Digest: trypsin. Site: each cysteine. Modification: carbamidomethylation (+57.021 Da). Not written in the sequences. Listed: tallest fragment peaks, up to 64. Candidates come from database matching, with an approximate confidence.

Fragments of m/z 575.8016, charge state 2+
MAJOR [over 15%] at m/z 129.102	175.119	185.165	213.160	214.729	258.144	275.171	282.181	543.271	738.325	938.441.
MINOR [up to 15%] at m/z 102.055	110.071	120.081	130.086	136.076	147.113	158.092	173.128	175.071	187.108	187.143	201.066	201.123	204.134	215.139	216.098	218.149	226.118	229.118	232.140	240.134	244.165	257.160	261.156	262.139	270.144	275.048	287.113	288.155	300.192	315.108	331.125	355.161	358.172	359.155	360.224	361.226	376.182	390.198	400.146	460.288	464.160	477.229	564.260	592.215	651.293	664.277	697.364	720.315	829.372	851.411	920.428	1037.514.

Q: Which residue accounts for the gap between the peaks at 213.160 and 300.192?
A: Difference 87.032, in line with serine (S) (residue mass 87.032).

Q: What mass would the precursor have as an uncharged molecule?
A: First m/z − 1.00728, then × 2: 1149.589 Da.

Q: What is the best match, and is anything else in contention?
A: IVSLSSSSDQK
Certainty: near certain, 99%

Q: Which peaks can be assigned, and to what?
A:
129.102 y1-H2O
130.086 y1-NH3
147.113 y1
173.128 internal SL-CO
175.071 internal SS
185.165 a2
187.108 internal VS
201.123 internal SL
213.160 b2
257.160 y2-H2O
258.144 y2-NH3
270.144 internal SLS-H2O
275.171 y2
282.181 b3-H2O
288.155 internal SLS
300.192 b3
331.125 internal SDQ
390.198 y3
477.229 y4
564.260 y5
651.293 y6
720.315 y7-H2O
738.325 y7
851.411 y8
920.428 y9-H2O
938.441 y9
1037.514 y10

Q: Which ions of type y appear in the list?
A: y1, y2, y3, y4, y5, y6, y7, y8, y9 and y10.

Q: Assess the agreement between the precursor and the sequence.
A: Calculation gives m/z 575.8011, hence an error of +0.8 ppm.

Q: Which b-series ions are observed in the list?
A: b2 and b3.

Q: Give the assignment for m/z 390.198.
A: The ion observed at m/z 390.198 is y3. It represents the last 3 residues (DQK), charge 1+.